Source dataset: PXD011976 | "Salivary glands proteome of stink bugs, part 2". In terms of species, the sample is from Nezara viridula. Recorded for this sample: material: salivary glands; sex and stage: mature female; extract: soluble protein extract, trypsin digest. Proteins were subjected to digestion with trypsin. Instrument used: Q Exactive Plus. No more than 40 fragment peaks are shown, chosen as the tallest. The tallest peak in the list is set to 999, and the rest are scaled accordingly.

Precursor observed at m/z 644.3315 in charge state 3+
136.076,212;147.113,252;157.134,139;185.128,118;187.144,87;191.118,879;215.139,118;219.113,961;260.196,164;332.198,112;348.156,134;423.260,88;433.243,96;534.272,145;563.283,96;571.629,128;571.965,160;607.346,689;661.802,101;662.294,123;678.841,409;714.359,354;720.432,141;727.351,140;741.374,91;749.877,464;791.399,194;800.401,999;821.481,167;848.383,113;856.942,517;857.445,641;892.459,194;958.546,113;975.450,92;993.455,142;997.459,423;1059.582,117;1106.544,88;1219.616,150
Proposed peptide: FAITAAHC(cam)THTLPSYLK (prob. 99%)
Mods: carbamidomethylation on C8
Precursor error: -2.3 ppm
Matched intensity: 84%
Bond coverage: 14 of 16
Protein match: Peptidase S1 domain-containing protein (NEZAVI_LOCUS11550, A0A9P0HJT6)
Species: Nezara viridula
Measured neutral mass: 1929.973 Da
Identified fragments: 136.076: Imm-Y | 147.113: y(1) | 157.134: AI-CO internal | 185.128: AI internal | 187.144: IT-CO internal | 191.118: a(2) | 215.139: IT internal | 219.113: b(2) | 260.196: y(2) | 332.198: b(3) | 348.156: PSY internal | 423.260: y(3) | 433.243: b(4) | 571.629: y(15)³⁺ | 571.965: y(15)³⁺ M+1 | 607.346: y(5) | 678.841: y(11)²⁺ | 714.359: y(12)²⁺ | 720.432: y(6) | 749.877: y(13)²⁺ | 791.399: y(14)-H2O²⁺ | 800.401: y(14)²⁺ | 821.481: y(7) | 856.942: y(15)²⁺ | 857.445: y(15)²⁺ M+1 | 892.459: y(16)²⁺ | 1059.582: y(9) | 1219.616: y(10)